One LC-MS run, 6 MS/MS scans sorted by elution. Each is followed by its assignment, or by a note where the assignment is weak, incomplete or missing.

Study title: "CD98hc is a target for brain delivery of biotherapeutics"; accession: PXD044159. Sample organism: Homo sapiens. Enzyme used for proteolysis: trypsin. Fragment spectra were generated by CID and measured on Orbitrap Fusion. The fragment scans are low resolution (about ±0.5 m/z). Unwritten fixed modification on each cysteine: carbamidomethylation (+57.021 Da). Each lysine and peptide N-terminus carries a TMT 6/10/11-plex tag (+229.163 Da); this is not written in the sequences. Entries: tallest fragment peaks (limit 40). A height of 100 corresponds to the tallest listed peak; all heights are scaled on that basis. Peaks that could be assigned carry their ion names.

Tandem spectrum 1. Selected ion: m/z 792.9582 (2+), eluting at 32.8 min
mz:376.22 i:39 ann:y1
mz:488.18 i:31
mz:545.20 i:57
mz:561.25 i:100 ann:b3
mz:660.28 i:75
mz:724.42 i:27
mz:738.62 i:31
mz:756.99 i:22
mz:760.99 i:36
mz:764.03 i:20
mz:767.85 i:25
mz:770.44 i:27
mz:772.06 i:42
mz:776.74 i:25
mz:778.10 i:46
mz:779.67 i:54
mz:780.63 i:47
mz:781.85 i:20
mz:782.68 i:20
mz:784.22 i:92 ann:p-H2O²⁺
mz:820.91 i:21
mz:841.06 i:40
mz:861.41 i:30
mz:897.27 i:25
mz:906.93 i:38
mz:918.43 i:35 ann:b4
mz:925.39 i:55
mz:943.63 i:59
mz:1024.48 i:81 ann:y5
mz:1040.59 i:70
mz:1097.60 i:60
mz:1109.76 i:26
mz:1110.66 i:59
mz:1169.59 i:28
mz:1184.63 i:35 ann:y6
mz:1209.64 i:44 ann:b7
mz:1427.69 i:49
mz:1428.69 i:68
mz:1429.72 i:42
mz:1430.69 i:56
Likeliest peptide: GNCKFGSK (tentative, 45%)

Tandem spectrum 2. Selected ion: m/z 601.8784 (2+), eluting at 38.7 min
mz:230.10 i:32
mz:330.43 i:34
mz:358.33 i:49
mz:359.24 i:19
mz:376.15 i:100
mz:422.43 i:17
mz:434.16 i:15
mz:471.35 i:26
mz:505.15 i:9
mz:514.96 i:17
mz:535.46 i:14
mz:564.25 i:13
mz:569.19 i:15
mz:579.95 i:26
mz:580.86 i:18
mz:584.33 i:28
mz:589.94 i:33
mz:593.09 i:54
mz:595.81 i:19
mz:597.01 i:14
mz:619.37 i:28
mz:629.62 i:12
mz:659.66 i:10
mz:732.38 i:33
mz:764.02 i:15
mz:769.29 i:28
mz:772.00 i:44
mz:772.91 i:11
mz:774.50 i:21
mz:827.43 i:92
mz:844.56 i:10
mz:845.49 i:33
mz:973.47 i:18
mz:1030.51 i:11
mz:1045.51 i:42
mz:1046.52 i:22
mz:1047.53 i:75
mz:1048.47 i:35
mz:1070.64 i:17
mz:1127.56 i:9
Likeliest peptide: no peptide assigned

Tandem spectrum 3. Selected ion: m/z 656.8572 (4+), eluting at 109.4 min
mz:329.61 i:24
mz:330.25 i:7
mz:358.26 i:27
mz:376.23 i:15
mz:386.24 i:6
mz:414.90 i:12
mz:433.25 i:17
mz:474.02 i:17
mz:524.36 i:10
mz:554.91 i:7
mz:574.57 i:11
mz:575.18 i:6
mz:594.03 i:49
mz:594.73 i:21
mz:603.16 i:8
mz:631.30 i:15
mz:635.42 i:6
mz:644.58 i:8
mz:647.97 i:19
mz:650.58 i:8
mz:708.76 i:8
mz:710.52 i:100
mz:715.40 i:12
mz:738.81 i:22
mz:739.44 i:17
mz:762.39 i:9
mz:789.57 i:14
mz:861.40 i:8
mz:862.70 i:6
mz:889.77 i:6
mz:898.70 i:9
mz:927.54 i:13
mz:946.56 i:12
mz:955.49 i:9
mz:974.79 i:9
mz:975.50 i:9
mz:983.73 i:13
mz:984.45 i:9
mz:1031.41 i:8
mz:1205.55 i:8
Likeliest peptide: no reliable match

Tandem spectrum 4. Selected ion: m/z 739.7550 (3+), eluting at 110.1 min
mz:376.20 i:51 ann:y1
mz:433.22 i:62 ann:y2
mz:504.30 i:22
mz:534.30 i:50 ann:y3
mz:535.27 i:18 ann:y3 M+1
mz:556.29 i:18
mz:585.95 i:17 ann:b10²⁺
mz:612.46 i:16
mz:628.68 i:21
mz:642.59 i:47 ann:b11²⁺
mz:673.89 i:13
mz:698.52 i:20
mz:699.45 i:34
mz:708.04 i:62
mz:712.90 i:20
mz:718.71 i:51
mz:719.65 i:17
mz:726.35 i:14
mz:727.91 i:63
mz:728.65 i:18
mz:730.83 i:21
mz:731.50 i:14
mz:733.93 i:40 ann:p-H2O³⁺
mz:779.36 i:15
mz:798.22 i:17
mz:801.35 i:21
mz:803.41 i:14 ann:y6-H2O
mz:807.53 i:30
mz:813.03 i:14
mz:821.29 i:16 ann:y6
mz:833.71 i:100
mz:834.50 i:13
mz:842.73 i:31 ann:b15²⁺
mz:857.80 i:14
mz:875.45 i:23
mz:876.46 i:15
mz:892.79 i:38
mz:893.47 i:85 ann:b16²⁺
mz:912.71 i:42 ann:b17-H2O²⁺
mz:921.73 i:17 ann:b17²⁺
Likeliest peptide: VLEAQANTGGIIDTATGK (good, 85%)

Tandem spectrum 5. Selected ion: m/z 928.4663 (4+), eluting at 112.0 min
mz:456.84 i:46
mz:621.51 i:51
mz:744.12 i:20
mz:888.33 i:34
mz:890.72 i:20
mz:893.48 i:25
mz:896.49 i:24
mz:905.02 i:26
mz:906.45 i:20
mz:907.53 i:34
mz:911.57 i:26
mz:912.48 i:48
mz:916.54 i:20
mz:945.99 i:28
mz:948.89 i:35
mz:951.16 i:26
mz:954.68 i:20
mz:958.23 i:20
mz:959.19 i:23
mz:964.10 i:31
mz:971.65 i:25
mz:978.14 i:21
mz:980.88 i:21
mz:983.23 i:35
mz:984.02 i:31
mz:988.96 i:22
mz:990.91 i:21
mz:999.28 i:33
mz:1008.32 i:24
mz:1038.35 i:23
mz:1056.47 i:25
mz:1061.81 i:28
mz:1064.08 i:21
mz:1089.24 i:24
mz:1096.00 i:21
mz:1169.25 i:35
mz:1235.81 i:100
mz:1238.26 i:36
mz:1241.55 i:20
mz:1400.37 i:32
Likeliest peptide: no reliable match

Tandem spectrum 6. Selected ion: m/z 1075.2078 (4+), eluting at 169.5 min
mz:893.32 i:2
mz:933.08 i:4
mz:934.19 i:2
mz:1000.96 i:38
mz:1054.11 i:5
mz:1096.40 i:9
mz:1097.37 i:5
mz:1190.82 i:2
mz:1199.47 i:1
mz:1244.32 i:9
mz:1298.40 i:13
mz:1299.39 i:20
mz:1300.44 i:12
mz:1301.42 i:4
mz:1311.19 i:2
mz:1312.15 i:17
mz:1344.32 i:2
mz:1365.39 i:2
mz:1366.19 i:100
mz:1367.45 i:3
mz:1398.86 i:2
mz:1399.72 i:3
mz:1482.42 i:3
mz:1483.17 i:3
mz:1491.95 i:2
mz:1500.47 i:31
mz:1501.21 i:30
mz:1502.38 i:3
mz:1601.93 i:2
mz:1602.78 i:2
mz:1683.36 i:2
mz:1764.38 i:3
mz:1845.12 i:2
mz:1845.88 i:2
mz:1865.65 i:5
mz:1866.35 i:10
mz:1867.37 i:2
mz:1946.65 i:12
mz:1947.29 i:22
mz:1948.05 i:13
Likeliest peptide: no reliable match